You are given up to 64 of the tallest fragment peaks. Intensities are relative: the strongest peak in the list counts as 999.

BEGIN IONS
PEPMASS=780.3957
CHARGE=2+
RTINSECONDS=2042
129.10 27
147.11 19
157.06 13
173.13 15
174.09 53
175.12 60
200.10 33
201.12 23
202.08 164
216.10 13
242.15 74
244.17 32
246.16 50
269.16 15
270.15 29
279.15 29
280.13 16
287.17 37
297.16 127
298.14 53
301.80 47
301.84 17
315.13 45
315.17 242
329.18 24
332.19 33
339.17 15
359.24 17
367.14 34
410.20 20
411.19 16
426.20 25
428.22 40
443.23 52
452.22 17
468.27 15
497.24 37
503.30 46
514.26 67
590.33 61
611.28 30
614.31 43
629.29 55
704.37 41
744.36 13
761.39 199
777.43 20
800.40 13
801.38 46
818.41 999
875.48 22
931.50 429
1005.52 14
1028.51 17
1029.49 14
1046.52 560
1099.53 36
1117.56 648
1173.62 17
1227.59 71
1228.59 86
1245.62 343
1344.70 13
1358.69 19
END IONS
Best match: NSLQADIGGNSGSIAR (prob. 99%)
Elemental formula: C62H106N22O25; Calculated monoisotopic mass: 1558.7699 Da; Precursor mass error: +4.4 ppm; Backbone bonds with an ion: 13 of 15; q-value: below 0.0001; Taxon: Sordaria macrospora; Measured neutral mass: 1558.777 Da; Residues the ladder does not order: N1-S2, G12-S13
Labelled peaks: y1 at 175.12; y2 at 246.16; y3 at 359.24; y5 at 503.30; y6 at 590.33; y7 at 704.37; y8 at 761.39; y9 at 818.41; y10 at 931.50; y11 at 1046.52; y12 at 1117.56; y13 at 1245.62; y14 at 1358.69; b2 at 202.08; b3 at 315.17; b4 at 443.23; b5 at 514.26; b6 at 629.29; y8-NH3 at 744.36; y9-H2O at 800.40; y9-NH3 at 801.38; y11-H2O at 1028.51; y11-NH3 at 1029.49; y13-NH3 at 1228.59; y13-H2O^2+ at 614.31; b3-H2O at 297.16; b3-NH3 at 298.14; b4-NH3 at 426.20; b5-NH3 at 497.24; b6-H2O at 611.28; a2 at 174.09; a3 at 287.17; SL-CO internal at 173.13; QA internal at 200.10; SL internal at 201.12; LQ internal at 242.15; QAD internal at 315.13; SLQ internal at 329.18; LQAD internal at 428.22

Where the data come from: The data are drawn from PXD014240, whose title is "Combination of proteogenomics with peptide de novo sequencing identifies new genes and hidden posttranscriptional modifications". The sample was obtained from Sordaria macrospora. Sample conditions: strain: R19027 (wild type); genotype: wild type; genome: PRJNA391581; material: mycelium; time: 7 days; medium: BMM liquid medium; method: trypsin digestion, pH 8. The protease used was trypsin.